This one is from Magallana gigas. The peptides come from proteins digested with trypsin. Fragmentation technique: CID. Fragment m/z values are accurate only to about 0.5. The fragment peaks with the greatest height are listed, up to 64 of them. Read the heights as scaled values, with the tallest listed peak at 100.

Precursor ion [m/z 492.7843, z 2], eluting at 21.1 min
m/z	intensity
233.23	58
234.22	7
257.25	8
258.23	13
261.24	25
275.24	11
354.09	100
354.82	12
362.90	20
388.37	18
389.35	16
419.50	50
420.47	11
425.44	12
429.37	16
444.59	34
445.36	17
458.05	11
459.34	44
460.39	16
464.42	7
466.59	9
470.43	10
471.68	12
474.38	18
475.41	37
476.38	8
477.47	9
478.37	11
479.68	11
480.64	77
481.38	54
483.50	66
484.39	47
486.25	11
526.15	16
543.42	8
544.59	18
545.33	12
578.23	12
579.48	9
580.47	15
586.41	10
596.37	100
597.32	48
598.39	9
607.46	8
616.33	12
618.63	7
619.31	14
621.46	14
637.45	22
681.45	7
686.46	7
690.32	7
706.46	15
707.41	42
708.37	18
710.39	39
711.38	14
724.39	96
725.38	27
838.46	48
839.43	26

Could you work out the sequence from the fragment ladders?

The precursor has m/z 492.7843 and charge 2+, which gives a neutral mass of 983.554 Da.

The y-ion series, read from the C-terminus, with a start of 19.018 (water plus a proton):
y2 275.24: +256.22 = a gap consistent with K/Q + K/Q
y3 388.37: +113.13 = L/I
y4 459.34: +70.97 = A
y5 596.37: +137.03 = H
y6 724.39: +128.02 = K/Q
Going from the last y ion to the whole peptide (MH+): 260.17 = possibly E + M, or F + L/I, or L/I + M(+15.99), or P + Y

Beginning at a proton (1.007), read the b ions from the N-terminus:
b2 261.24: +260.23 = possibly E + M, or F + L/I, or L/I + M(+15.99), or P + Y
b ion 710.39: +449.15 = a gap, left open
b ion 838.46: +128.07 = K/Q
Whole peptide (MH+, less water) minus the last b ion: 128.09 = K/Q

From these steps alone: [gap 260.23](K/Q)HAL(K/Q)(K/Q). L = Leu or Ile.

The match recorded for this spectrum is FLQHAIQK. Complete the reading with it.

260.23 Da is FL, whose residues add up to 260.152.
Its calculated mass is 983.555 Da, and the precursor gives 983.554.

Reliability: secure, 99%
Labelled peaks: y2 +QK (275.24) | y3 +I (388.37) | y4 +A (459.34) | y5 +H (596.37) | y6 +Q (724.39) | y6++ (362.90) | y7++ +L (419.50) | b2 +FL (261.24) | b6 (710.39) | b7 +Q (838.46) | y2-H2O (257.25) | a2 (233.23) | prec-H2O++ (483.50) | y4 M+1 (460.39) | b6 M+1 (711.38) | y6 M+1 (725.38) | b7 M+1 (839.43)